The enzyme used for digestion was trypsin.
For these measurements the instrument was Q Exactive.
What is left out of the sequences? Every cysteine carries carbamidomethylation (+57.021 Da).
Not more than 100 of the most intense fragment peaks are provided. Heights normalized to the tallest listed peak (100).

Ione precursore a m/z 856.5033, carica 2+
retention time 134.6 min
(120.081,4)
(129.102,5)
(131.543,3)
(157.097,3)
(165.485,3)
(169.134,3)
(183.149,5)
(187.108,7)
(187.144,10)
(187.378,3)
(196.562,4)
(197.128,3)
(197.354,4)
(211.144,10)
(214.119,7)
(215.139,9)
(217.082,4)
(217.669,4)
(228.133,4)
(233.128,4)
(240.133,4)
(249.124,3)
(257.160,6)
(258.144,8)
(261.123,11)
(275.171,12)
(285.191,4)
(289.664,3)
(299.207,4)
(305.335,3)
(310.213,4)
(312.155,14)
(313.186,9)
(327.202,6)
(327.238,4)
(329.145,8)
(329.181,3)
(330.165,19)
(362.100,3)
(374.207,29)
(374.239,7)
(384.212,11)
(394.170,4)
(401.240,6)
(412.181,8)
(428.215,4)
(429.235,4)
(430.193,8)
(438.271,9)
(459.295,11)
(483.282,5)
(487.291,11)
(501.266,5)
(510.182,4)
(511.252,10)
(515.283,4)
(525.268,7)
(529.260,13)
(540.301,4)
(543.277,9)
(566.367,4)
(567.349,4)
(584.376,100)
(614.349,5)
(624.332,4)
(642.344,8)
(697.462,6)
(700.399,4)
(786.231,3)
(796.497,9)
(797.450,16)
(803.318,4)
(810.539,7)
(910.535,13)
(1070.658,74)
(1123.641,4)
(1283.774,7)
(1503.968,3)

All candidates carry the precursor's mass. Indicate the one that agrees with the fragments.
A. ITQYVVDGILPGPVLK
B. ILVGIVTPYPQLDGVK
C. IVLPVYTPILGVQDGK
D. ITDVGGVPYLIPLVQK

ITDVGGVPYLIPLVQK, listed as D. Matching b and y ions: 1 for A, 0 for B, 0 for C and 12 for D.

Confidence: 99%
Fragment ions: y_1-H2O (129.10) | VG internal (157.10) | IP-CO internal (183.15) | a_2 (187.14) | b_2-H2O (197.13) | IP internal (211.14) | VGG internal (214.12) | b_2 (215.14) | TD internal (217.08) | VQ internal (228.13) | PY-CO internal (233.13) | y_2-H2O (257.16) | y_2-NH3 (258.14) | PY internal (261.12) | y_2 (275.17) | PLV internal (310.21) | b_3-H2O (312.16) | VGGV internal (313.19) | DVGG internal (329.15) | b_3 (330.17) | PYL internal (374.21) | y_3 (374.24) | a_4 (401.24) | b_4 (429.24) | PLVQ internal (438.27) | PYLI internal (487.29) | a_6 (515.28) | b_6-H2O (525.27) | b_6 (543.28) | y_5-NH3 (567.35) | y_5 (584.38) | a_7 (614.35) | b_7-H2O (624.33) | b_7 (642.34) | y_6 (697.46) | y_7 (810.54) | y_9 (1070.66) | y_12 (1283.77)